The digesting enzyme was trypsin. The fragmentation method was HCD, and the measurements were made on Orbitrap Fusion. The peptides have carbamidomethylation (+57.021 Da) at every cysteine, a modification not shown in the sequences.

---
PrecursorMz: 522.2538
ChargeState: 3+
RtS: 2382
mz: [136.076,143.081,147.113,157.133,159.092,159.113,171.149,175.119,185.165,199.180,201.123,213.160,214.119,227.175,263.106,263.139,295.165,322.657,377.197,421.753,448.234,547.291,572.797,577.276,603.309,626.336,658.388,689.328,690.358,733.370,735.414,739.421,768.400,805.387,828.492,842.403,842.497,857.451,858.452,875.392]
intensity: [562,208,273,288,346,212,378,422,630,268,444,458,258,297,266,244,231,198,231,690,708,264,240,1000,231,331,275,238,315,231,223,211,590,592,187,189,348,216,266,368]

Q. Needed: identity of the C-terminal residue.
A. Arginine, symbol R.

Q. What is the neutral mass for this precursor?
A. Taking the proton mass 1.00728 off the m/z and then multiplying by 3 gives 1563.740 Da.

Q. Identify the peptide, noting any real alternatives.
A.
1. M(ox)KDLNAADIEAAMR - 99%

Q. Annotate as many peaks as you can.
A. y1 (175.119), y3 (377.197), y4 (448.234), y5 (577.276), b6 (689.328), y6 (690.358), y7 (805.387), b8 (875.392)

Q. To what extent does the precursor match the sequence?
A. Referenced to the computed m/z of 522.2534, the error is +0.7 ppm.